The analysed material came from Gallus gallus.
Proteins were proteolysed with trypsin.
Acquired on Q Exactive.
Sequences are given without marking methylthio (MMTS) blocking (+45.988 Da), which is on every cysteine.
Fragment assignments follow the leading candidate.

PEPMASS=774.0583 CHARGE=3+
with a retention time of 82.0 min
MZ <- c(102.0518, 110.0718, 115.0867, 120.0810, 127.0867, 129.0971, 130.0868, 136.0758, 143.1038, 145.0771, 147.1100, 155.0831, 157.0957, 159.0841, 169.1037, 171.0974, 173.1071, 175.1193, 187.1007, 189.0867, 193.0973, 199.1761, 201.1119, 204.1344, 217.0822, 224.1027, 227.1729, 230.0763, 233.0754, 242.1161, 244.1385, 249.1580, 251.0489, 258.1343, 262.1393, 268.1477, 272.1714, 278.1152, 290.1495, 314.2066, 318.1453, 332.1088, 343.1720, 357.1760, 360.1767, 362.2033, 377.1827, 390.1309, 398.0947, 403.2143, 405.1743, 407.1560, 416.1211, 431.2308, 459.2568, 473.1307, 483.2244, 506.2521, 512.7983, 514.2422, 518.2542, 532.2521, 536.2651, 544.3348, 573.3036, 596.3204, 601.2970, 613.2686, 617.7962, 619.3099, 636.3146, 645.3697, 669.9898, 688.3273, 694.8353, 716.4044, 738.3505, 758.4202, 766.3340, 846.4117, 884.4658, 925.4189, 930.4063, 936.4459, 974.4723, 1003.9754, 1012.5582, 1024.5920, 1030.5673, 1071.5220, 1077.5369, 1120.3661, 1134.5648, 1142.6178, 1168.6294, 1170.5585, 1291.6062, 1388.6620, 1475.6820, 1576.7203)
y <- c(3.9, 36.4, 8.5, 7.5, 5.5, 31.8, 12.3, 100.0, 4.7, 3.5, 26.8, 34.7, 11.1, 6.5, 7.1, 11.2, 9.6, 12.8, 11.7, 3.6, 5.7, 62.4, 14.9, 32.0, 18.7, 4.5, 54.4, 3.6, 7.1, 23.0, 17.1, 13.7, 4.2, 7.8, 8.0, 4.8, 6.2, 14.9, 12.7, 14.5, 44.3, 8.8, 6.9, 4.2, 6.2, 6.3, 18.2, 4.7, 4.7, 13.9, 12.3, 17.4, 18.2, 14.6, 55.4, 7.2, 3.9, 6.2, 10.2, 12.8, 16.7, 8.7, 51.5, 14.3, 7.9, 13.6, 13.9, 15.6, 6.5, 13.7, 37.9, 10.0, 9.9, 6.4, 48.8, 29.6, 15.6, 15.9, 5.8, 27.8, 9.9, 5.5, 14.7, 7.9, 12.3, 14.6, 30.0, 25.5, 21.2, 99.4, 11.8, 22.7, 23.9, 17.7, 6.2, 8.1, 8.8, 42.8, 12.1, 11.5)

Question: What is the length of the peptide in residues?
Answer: Residue count: 21.

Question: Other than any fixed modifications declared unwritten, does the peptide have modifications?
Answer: None to report.

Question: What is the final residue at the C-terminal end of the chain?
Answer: That is lysine (K).

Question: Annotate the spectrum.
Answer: y1 +K (147.1100), y3 +SQ (362.2033), y4 +P (459.2568), y5 +H (596.3204), y7 +SY (846.4117), y8 +Q (974.4723), y9 +P (1071.5220), y9²⁺ (536.2651), y10²⁺ +Y (617.7962), y11 +G (1291.6062), y12 +P (1388.6620), y12²⁺ (694.8353), y13 +S (1475.6820), y13²⁺ (738.3505), y14 +T (1576.7203), y18²⁺ (1003.9754), b2 +IL (227.1729), b3 +S (314.2066), y1-NH3 (130.0868), y5-NH3²⁺ (290.1495), internal PGY (318.1453), internal SPGY (405.1743), internal PGYL (431.2308), internal PQSYH (613.2686), internal PGYLTS (619.3099), immonium H (110.0718), immonium Y (136.0758)

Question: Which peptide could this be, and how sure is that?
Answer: ILSPGYLTSPGYPQSYHPSQK
Confidence: near certain

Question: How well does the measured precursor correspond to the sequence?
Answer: A theoretical m/z of 774.0585 puts the error at -0.2 ppm.

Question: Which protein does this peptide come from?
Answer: Neuropilin-1 (NRP1, P79795), residues 31 to 51.